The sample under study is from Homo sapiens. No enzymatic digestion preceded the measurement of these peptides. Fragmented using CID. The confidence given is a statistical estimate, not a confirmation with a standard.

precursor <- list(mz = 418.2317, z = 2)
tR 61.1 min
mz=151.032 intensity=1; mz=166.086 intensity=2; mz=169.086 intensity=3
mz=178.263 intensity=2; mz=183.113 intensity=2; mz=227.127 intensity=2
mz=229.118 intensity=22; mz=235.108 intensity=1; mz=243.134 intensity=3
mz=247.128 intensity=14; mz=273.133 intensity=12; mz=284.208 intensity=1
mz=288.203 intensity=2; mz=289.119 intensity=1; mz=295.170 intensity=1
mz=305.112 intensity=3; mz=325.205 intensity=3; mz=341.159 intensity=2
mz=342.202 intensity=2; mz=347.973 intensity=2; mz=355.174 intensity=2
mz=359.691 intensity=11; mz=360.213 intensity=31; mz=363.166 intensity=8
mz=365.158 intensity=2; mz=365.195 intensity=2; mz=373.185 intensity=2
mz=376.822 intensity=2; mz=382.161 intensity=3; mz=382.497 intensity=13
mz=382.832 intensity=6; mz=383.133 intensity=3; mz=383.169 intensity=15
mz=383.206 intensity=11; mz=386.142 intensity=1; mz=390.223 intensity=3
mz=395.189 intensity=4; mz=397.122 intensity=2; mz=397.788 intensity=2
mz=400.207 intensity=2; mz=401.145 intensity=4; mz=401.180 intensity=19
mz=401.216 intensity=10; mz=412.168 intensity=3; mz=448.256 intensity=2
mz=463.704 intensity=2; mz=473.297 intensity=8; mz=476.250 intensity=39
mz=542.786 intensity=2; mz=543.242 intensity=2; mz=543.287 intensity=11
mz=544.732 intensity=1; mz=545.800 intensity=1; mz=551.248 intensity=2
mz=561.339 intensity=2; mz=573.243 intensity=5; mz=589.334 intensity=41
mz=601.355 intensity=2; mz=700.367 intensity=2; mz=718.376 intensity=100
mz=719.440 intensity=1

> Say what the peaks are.
247.13 y2 +EV
360.21 y3 +L
473.30 y4 +I
601.36 y6 +GA
235.11 b2 +YA
363.17 b4 +GA
476.25 b5 +I
589.33 b6 +L
718.38 b7 +E
229.12 y2-18
342.20 y3-18
700.37 b7-18
448.26 a5
561.34 a6
243.13 int LE

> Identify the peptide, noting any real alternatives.
* YAGAILEV - high, 90%

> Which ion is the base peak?
The ion at m/z 718.376 is b7, corresponding to the first 7 residues (YAGAILE), charge 1+.

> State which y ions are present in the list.
y2, y3, y4 and y6.

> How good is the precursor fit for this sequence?
The mass error is +0.2 ppm, as the calculated m/z is 418.2316.

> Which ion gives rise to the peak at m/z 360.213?
At m/z 360.213 the ion is y3, which denotes the last 3 residues (LEV), charge 1+.